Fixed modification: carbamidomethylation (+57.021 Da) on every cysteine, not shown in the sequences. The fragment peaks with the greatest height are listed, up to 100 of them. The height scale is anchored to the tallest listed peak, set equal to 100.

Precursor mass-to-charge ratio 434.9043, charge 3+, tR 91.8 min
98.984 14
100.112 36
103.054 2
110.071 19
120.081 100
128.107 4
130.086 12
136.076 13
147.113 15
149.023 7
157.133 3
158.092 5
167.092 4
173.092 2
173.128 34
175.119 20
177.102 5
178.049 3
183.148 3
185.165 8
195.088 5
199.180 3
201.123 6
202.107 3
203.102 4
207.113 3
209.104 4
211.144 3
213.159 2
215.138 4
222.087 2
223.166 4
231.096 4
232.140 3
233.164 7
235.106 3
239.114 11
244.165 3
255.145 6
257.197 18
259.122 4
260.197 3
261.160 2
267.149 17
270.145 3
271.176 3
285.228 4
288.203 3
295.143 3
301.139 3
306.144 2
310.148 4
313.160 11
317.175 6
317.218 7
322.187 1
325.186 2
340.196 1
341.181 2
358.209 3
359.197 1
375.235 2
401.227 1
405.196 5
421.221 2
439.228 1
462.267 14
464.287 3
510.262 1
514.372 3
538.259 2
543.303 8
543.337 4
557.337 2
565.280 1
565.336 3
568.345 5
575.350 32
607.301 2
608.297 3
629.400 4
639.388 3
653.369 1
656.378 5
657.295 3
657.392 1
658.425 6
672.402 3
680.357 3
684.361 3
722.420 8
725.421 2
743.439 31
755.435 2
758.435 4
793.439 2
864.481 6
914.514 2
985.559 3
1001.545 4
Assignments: y1 147.113 | y2 260.197 | y3 317.218 | y4 464.287 | y5 565.336 | y6 680.357 | y7 793.439 | y8 864.481 | y9 1001.545 | b2 201.123 | b4 439.228 | b5 510.262 | y1-NH3 130.086 | b4-H2O 421.221 | a2 173.128 | int. TFG 306.144 | int. HAL 322.187 | imm H 110.071 | imm F 120.081
Best hit: SITHALDTFGLK
P(correct): 99%
Next best: n/a
Calculated monoisotopic mass: 1301.6980 Da; Precursor mass error: -5.3 ppm; Share of listed intensity explained: 33%; Backbone bonds with an ion: 10 of 11; Protein match: EKC/KEOPS complex subunit CGI121 (A0A5K4F1A2); Protein positions: 100-111; Organism: Schistosoma mansoni; Stretches of unproven order: S1-I2

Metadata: Origin (species): Schistosoma mansoni. Experimental condition: material: male head; time: adult, 45 days after mouse infection; sex: male. The proteins underwent trypsin digestion.